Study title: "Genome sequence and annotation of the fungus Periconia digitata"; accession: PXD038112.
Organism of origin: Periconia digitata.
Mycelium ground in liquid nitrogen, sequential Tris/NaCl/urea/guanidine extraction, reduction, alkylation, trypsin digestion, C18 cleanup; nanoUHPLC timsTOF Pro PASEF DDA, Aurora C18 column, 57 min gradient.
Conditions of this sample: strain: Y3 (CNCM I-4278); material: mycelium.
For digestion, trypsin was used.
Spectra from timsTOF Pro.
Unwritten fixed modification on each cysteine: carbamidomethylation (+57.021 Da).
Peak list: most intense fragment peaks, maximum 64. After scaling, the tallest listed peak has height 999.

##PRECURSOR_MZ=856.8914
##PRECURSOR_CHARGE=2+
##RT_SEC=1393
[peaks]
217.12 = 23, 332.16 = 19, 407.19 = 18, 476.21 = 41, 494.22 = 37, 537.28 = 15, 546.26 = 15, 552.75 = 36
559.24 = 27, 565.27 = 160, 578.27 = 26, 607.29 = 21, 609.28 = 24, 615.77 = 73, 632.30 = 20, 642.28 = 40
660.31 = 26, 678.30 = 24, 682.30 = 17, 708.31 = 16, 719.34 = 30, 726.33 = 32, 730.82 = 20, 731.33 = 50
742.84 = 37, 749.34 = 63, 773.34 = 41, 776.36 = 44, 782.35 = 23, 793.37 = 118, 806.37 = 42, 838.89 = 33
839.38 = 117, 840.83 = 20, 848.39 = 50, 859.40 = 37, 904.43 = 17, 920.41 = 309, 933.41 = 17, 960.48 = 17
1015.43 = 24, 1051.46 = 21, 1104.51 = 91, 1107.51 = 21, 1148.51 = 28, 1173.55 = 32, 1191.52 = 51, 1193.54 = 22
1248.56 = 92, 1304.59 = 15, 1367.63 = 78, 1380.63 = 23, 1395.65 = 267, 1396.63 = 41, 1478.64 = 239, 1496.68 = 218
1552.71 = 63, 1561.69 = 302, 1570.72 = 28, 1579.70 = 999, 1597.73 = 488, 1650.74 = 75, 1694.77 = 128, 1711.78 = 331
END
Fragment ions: y6 = 609.28; y8 = 793.37; y11 = 1051.46; y12 = 1148.51; y15 2+ = 742.84; b4 = 494.22; b5 = 565.27; b7 = 719.34; b8 = 806.37; b9 = 920.41; b11 = 1104.51; b11 2+ = 552.75; b12 = 1191.52; b13 = 1248.56; b14 = 1395.65; b15 = 1496.68; b16 = 1597.73; y7-H2O = 678.30; b13-H2O 2+ = 615.77; b15-H2O = 1478.64; b16-H2O = 1579.70; a5 = 537.28; a14 = 1367.63; precursor-NH3 2+ = 848.39; int GFTT = 407.19; int PSSGF = 476.21
Interpretation: DIQHAPGSNPSSGFTTP
Assignment confidence: 99%
Mods: none
Theoretical neutral mass: 1711.7802 Da
Intensity explained: 66%
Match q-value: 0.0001
From protein: Activator of Hsp90 ATPase AHSA1-like N-terminal domain-containing protein (PDIGIT_LOCUS3480, A0A9W4XG41)
Location: 147-163
Precursor neutral mass: 1711.768 Da
Cleavage: one end was not made by the enzyme
Order taken from the database: D1-I2, Q3-H4, P10-S11